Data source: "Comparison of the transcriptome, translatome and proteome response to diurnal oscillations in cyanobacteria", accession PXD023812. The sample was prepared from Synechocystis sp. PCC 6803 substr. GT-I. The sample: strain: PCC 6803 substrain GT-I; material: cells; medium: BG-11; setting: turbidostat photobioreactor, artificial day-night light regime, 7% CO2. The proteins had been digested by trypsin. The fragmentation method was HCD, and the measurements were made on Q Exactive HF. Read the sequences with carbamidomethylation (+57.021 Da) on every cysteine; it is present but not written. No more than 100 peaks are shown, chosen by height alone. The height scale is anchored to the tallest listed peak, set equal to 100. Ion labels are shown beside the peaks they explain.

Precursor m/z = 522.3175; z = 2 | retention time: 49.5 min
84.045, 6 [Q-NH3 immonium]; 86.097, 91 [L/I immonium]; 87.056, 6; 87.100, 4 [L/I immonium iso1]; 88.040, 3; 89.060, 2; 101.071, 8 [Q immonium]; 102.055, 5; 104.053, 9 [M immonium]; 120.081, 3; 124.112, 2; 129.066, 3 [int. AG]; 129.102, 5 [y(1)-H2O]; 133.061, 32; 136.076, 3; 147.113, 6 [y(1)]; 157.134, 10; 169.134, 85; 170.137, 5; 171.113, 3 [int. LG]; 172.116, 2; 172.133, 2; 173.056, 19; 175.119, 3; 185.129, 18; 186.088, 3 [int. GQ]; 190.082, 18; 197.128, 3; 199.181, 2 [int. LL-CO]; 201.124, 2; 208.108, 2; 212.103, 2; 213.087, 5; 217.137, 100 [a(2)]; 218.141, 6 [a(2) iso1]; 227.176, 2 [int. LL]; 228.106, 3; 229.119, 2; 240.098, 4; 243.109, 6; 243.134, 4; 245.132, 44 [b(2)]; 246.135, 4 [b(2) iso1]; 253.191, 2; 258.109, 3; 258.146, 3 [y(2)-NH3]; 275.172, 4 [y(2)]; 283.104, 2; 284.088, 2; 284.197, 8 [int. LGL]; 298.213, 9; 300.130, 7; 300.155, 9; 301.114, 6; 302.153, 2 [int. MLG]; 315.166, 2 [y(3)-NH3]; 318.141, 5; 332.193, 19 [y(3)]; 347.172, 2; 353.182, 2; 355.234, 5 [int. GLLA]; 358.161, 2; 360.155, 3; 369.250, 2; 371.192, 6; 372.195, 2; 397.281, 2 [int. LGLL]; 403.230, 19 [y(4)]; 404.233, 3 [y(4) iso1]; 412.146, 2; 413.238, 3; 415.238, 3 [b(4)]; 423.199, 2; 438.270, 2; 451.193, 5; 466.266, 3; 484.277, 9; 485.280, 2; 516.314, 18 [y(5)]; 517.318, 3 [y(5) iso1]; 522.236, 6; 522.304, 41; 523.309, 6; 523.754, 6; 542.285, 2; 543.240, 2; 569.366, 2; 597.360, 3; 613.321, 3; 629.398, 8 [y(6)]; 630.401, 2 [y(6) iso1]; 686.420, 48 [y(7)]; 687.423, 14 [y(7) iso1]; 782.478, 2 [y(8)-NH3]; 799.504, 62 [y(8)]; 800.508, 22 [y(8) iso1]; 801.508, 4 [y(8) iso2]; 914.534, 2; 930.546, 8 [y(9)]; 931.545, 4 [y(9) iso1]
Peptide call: LMLGLLAGQK, probability 99%
PTMs: none | Monoisotopic mass: 1042.6209 Da | Backbone bonds with an ion: 9 of 9 | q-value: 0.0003 | Source protein: 3-phosphoshikimate 1-carboxyvinyltransferase (aroA, Q59975) | Position in protein: 114-123 | Species: Synechocystis sp. | Observed mass: 1042.620 Da | Order taken from the database: none
Looks chimeric with: LALADLEQGN [z=2] - y(1) at 133.061, b(2) at 185.129, y(2) at 190.082, b(3) at 298.213, y(3) at 318.141, b(4) at 369.250, b(5) at 484.277, b(6) at 597.360